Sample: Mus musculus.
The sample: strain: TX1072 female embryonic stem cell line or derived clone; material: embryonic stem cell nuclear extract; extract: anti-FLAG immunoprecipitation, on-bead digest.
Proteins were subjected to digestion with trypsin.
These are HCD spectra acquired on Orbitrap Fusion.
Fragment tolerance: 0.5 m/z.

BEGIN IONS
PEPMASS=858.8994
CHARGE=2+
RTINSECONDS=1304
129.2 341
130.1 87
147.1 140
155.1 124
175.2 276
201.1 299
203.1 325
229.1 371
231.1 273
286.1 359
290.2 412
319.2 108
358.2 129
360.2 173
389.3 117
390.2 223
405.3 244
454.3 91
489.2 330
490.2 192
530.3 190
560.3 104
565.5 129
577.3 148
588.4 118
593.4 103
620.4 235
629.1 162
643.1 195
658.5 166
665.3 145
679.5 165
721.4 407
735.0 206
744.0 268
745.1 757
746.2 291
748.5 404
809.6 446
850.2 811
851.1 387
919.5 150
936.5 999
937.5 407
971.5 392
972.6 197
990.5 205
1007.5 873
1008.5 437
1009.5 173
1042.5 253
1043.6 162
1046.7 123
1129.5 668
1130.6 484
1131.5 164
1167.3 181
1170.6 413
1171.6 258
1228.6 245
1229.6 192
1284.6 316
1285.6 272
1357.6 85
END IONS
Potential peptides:
#1 VMEEVSAIHTSQDDR	secure
Elemental formula: C69H113N21O28S
Cleavages seen: 12 of 14
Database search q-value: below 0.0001
Precursor neutral mass: 1715.784 Da
Labelled peaks:
y1: 175.2
a2: 203.1
b2: 231.1
y2: 290.2
b3: 360.2
y3: 405.3
b4: 489.2
a5: 560.3
y10(2+): 565.5
b5: 588.4
y5: 620.4
y12(2+): 679.5
y6: 721.4
y13-H2O(2+): 735.0
y13(2+): 744.0
y14(2+): 809.6
precursor-H2O(2+): 850.2
y8: 971.5
y8 isotope: 972.6
y9: 1042.5
y9 isotope: 1043.6
y10: 1129.5
y10 isotope: 1130.6
y11: 1228.6
y11 isotope: 1229.6
y12: 1357.6